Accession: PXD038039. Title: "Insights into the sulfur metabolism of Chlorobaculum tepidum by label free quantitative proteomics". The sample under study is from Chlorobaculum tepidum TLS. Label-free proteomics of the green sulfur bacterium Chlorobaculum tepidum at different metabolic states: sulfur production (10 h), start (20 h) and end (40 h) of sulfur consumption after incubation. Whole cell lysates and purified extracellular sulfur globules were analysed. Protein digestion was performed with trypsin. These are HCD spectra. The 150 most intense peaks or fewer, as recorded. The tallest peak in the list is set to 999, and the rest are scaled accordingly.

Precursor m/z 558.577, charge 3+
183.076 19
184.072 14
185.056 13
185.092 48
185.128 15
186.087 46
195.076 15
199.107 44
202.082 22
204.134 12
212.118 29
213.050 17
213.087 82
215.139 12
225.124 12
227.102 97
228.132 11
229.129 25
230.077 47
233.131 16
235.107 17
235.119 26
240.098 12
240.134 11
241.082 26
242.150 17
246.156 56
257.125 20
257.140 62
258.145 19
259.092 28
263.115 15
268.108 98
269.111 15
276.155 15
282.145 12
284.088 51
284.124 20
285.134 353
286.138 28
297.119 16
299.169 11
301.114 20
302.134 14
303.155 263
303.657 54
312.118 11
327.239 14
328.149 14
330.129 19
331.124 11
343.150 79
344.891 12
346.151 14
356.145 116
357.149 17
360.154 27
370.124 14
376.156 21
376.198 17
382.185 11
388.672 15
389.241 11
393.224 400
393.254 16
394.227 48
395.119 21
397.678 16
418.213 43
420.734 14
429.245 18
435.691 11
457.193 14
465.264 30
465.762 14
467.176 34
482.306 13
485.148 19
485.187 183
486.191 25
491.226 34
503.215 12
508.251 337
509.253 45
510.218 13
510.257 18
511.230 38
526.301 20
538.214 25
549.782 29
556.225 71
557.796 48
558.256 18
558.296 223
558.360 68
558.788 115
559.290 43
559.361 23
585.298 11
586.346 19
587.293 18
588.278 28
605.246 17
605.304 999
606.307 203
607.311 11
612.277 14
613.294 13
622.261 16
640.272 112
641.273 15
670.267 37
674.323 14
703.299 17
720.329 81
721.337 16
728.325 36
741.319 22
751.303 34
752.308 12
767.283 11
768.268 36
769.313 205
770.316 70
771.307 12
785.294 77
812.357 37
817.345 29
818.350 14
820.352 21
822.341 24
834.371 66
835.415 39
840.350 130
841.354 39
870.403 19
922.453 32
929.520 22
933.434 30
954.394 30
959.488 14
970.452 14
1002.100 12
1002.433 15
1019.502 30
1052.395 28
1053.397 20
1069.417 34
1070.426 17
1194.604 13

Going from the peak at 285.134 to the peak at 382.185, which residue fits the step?
The residue matching the gap of 97.051 is proline (P), residue mass 97.053.

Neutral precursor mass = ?
Taking the proton mass 1.00728 off the m/z and then multiplying by 3 gives 1672.709 Da.

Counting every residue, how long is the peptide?
The peptide is 14 residues long.

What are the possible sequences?
FHPEEEANDPDFAR - confident

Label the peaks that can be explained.
246.156 (y2 +AR); 393.224 (y3 +F); 508.251 (y4 +D); 605.304 (y5 +P); 303.155 (y5++); 720.329 (y6 +D); 834.371 (y7 +N); 285.134 (b2 +FH); 382.185 (b3 +P); 511.230 (b4 +E); 640.272 (b5 +E); 769.313 (b6 +E); 840.350 (b7 +A); 954.394 (b8 +N); 1069.417 (b9 +D); 229.129 (y2-NH3); 376.198 (y3-NH3); 491.226 (y4-NH3); 587.293 (y5-H2O); 588.278 (y5-NH3); 703.299 (y6-NH3); 817.345 (y7-NH3); 622.261 (b5-H2O); 751.303 (b6-H2O); 376.156 (b6-H2O++); 822.341 (b7-H2O); 1052.395 (b9-NH3); 257.140 (a2); 612.277 (a5); 741.319 (a6); 812.357 (a7); 185.092 (internal DP-CO); 186.087 (internal AN); 199.107 (internal PE-CO); 202.082 (internal ND-CO); 213.087 (internal DP); 227.102 (internal PE); 230.077 (internal ND); 235.119 (internal HP); 241.082 (internal EE-H2O); 259.092 (internal EE); 301.114 (internal AND); 312.118 (internal EEA-H2O); 330.129 (internal EEA); 356.145 (internal PEE); 360.154 (internal PDF); 485.187 (internal PEEE); 556.225 (internal PEEEA); 670.267 (internal PEEEAN); 258.145 (a2 iso1); 286.138 (b2 iso1); 303.657 (y5++ iso1); 357.149 (internal PEE iso1); 394.227 (y3 iso1); 486.191 (internal PEEE iso1); 509.253 (y4 iso1); 510.257 (y4 iso2); 606.307 (y5 iso1); 607.311 (y5 iso2); 641.273 (b5 iso1); 721.337 (y6 iso1); 752.308 (b6-H2O iso1); 770.316 (b6 iso1); 818.350 (y7-NH3 iso1); 841.354 (b7 iso1); 1053.397 (b9-NH3 iso1); 1070.426 (b9 iso1)

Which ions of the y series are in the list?
y2, y3, y4, y5, y6 and y7.

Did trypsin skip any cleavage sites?
Zero missed sites.

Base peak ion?
The peak at m/z 605.304 is the ion y5, which here means the last 5 residues (PDFAR), charge 1+.

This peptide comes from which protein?
Phosphoglycerate kinase (pgk, Q8KAE1), residues 120 to 133.